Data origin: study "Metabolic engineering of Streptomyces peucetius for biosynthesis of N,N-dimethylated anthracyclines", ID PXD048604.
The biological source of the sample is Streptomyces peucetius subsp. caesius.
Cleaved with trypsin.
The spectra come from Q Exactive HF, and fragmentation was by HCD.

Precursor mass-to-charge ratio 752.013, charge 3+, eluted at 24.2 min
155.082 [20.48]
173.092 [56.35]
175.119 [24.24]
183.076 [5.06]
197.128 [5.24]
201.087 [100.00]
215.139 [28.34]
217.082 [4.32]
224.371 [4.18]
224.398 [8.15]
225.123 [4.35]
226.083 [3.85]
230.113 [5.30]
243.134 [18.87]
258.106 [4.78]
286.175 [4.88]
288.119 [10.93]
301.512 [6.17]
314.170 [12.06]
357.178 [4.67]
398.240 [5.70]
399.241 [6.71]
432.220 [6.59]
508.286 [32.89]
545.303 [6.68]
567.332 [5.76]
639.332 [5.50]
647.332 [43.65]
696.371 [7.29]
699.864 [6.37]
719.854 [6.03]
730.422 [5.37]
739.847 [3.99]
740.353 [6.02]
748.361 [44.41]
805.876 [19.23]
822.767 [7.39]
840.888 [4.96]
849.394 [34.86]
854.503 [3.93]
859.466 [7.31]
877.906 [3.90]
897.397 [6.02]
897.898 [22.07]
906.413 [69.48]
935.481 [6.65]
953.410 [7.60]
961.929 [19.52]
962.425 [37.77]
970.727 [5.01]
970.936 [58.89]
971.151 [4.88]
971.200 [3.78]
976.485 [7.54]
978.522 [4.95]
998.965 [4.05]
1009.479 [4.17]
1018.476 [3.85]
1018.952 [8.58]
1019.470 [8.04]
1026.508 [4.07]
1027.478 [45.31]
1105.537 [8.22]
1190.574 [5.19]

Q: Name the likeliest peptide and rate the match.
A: AEIENSDSDYDREK(+57.02)LQER
P(correct): 90%
Could also be: -

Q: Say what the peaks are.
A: 175.119 -> y1 | 432.220 -> y3 | 545.303 -> y4 | 730.422 -> y5 | 859.466 -> y6 | 508.286 -> y7 2+ | 647.332 -> y9 2+ | 748.361 -> y11 2+ | 805.876 -> y12 2+ | 849.394 -> y13 2+ | 906.413 -> y14 2+ | 970.936 -> y15 2+ | 1027.478 -> y16 2+ | 201.087 -> b2 | 314.170 -> b3 | 739.847 -> y11-NH3 2+ | 897.898 -> y14-NH3 2+ | 961.929 -> y15-H2O 2+ | 962.425 -> y15-NH3 2+ | 1018.476 -> y16-H2O 2+ | 183.076 -> b2-H2O | 173.092 -> a2 | 286.175 -> a3 | 215.139 -> internal EI-CO | 225.123 -> internal EI-H2O | 243.134 -> internal EI | 357.178 -> internal IEN | 740.353 -> y11-NH3 2+ iso1

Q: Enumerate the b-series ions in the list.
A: b2 and b3.

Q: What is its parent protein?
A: Chaperonin GroEL (groL, A0ABY6I7C9), residues 349 to 366.